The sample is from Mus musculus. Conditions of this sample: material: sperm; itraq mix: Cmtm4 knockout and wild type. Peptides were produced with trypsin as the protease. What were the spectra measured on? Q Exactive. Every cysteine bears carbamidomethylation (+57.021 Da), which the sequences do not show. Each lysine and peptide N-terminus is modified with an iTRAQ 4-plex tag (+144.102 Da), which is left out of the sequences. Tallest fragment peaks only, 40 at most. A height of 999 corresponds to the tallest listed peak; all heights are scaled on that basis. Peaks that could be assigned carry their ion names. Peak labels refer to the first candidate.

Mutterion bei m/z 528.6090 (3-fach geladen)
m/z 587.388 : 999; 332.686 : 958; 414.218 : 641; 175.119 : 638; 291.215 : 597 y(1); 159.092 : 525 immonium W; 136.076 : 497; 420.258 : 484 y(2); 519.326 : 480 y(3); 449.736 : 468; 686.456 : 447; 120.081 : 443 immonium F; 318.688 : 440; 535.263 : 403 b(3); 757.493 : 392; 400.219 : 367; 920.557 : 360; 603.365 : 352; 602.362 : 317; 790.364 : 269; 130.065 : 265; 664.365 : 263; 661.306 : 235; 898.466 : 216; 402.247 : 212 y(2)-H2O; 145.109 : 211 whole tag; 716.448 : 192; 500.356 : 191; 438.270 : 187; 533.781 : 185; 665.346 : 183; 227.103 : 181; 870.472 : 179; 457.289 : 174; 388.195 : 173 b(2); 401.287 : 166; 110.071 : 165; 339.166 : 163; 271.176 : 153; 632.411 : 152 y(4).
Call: NEFWCALVEK, probability 99%
Modified residues: only the fixed ones
Monoisotopic mass: 1582.8057 Da
Error: -0.4 ppm
Cleavages seen: 6 of 9
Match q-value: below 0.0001
Protein's organism: Mus musculus
Neutral mass: 1582.805 Da